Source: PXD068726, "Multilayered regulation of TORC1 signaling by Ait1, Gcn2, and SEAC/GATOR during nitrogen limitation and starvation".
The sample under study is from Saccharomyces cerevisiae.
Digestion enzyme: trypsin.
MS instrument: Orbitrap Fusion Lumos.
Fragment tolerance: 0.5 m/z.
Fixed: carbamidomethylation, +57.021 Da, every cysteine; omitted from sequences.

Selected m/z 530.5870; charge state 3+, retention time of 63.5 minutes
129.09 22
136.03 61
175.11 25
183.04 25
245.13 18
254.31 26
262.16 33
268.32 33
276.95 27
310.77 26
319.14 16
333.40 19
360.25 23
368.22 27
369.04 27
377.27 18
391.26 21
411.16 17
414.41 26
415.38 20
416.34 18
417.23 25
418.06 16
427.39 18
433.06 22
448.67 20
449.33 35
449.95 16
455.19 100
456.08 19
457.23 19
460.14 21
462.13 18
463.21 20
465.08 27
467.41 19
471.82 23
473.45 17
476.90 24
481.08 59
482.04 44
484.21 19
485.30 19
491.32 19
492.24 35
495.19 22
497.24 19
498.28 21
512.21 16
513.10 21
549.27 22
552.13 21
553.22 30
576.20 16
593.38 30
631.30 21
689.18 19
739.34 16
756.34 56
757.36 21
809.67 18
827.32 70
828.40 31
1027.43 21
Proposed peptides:
1. T[+79.9663]RSQPIAYTTESR [uncertain, 50%]
2. TRS[+79.9663]QPIAYTTESR [uncertain, 50%]
The site of the modification is ambiguous.
From protein: Protein ECM3 (ECM3, Q99252)
Protein positions: 289-301
Measured neutral mass: 1588.739 Da
Matched peaks (best match): 136.03 [Imm-Y] | 175.11 [y1] | 245.13 [y2-NH3] | 262.16 [y2] | 333.40 [b6-H3PO4 2+] | 391.26 [y3] | 414.41 [y7 2+] | 455.19 [b4-H3PO4] | 456.08 [b4-H3PO4 isotope] | 492.24 [y4] | 498.28 [p-H3PO4 3+] | 553.22 [b4] | 593.38 [y5] | 739.34 [y6-NH3] | 756.34 [y6] | 757.36 [y6 isotope] | 827.32 [y7] | 828.40 [y7 isotope]